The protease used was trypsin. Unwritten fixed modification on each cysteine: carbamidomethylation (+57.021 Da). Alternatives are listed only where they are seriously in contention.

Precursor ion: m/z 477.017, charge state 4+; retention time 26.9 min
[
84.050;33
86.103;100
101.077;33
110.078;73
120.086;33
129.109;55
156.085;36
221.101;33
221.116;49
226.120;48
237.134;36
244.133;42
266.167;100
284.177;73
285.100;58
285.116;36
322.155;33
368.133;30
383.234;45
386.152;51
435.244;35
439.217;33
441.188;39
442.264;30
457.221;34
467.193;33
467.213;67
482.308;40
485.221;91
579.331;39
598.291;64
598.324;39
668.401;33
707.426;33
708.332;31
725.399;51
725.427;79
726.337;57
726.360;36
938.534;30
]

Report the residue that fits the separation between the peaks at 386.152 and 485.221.
Difference 99.069, in line with valine (V) (residue mass 99.068).

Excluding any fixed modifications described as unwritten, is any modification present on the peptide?
Yes. On the peptide: oxidation on M1.

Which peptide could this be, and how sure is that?
* M[Oxidation]HTVLQIGAGGVGSVVVHK - 99%

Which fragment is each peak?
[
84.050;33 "?"
86.103;100 "?"
101.077;33 "?"
110.078;73 "?"
120.086;33 "?"
129.109;55 "?"
156.085;36 "?"
221.101;33 "b2-CH4SO+"
221.116;49 "?"
226.120;48 "?"
237.134;36 "int. VH"
244.133;42 "?"
266.167;100 "?"
284.177;73 "y2+"
285.100;58 "b2+"
285.116;36 "?"
322.155;33 "b3-CH4SO+"
368.133;30 "b3-H2O+"
383.234;45 "y3+"
386.152;51 "b3+"
435.244;35 "?"
439.217;33 "?"
441.188;39 "?"
442.264;30 "int. TVLQ"
457.221;34 "a4+"
467.193;33 "?"
467.213;67 "b4-H2O+"
482.308;40 "y4+"
485.221;91 "b4+"
579.331;39 "?"
598.291;64 "b5+"
598.324;39 "?"
668.401;33 "y6+"
707.426;33 "y7-H2O+"
708.332;31 "b6-H2O+"
725.399;51 "?"
725.427;79 "y7+"
726.337;57 "?"
726.360;36 "b6+"
938.534;30 "y10+"
]